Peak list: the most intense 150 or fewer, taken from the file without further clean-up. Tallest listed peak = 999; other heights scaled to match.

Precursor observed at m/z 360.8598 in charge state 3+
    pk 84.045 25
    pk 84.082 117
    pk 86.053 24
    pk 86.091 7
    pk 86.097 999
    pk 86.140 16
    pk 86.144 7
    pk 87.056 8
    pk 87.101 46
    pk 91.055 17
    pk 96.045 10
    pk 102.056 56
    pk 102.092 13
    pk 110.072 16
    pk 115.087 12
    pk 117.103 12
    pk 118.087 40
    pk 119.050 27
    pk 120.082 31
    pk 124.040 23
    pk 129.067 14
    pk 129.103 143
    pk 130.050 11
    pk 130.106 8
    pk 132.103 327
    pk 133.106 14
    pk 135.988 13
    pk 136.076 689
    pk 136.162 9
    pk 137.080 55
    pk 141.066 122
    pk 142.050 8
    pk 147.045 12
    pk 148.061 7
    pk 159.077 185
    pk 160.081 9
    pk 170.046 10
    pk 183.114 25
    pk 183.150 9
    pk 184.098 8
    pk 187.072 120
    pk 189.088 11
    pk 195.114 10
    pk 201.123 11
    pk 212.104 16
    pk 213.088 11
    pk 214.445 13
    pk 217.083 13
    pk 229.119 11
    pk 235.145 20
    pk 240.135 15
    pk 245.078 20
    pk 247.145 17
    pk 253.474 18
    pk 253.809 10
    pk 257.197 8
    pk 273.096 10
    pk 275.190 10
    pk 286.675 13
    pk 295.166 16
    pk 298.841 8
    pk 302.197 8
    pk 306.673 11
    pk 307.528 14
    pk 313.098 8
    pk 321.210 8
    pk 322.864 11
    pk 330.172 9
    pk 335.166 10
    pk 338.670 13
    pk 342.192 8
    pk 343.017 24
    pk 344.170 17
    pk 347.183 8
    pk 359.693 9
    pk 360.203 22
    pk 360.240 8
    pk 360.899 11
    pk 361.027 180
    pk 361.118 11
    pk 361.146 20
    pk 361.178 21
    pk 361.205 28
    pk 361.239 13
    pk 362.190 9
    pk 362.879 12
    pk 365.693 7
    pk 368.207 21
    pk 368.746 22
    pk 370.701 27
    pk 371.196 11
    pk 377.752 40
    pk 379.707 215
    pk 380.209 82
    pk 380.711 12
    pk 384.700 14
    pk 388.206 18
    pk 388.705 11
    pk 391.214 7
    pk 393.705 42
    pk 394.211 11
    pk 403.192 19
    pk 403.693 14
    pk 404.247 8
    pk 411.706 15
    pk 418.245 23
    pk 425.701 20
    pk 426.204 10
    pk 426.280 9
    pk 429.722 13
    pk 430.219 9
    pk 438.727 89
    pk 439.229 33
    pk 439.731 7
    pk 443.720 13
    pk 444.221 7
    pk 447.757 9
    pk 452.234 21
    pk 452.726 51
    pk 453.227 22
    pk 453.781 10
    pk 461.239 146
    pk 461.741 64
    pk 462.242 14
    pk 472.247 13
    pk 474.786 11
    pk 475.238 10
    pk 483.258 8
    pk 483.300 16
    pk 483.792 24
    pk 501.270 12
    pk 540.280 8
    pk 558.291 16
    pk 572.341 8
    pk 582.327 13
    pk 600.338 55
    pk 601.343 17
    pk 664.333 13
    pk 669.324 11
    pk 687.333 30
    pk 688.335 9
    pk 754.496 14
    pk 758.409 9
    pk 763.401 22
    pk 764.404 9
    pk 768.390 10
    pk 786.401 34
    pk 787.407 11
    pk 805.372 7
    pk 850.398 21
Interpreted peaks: 132.103 -> y1 +L | 295.166 -> y2 +Y | 447.757 -> y7++ | 187.072 -> b2 +GE | 558.291 -> b5 +KKD | 687.333 -> b6 +E | 344.170 -> b6++ | 786.401 -> b7 +V | 393.705 -> b7++ | 475.238 -> b8++ +Y | 540.280 -> b5-H2O | 669.324 -> b6-H2O | 335.166 -> b6-H2O++ | 768.390 -> b7-H2O | 384.700 -> b7-H2O++ | 159.077 -> a2 | 758.409 -> a7 | 201.123 -> internal EV-CO | 217.083 -> internal DE-CO | 229.119 -> internal EV | 245.078 -> internal DE | 257.197 -> internal KK | 501.270 -> internal EKKD | 84.045 -> immonium E-H2O | 84.082 -> immonium K-NH3 | 86.097 -> immonium L/I | 102.056 -> immonium E | 136.076 -> immonium Y | 133.106 -> y1 isotope | 137.080 -> immonium Y isotope | 160.081 -> a2 isotope | 688.335 -> b6 isotope | 787.407 -> b7 isotope
Matches:
1) GEKKDEVYL, 99%
Modified residues: none; Error: +7.1 ppm; Matched intensity: 52%; Cleavages seen: 5 of 8; Species: Homo sapiens; Neutral mass: 1079.558 Da

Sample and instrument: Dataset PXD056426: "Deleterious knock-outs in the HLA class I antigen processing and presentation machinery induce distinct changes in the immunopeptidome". Sample: Homo sapiens. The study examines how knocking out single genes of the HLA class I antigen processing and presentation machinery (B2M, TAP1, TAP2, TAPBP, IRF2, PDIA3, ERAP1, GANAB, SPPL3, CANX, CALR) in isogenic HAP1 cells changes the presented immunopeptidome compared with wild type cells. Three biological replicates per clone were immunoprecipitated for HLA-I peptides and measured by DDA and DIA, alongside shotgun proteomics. Conditions of this sample: strain: HAP1; material: cultured cells; extract: HLA class I immunopeptides (W6/32 immunoprecipitation). No protease step here; the peptides were measured undigested. How were the spectra acquired? On Q Exactive HF, using HCD.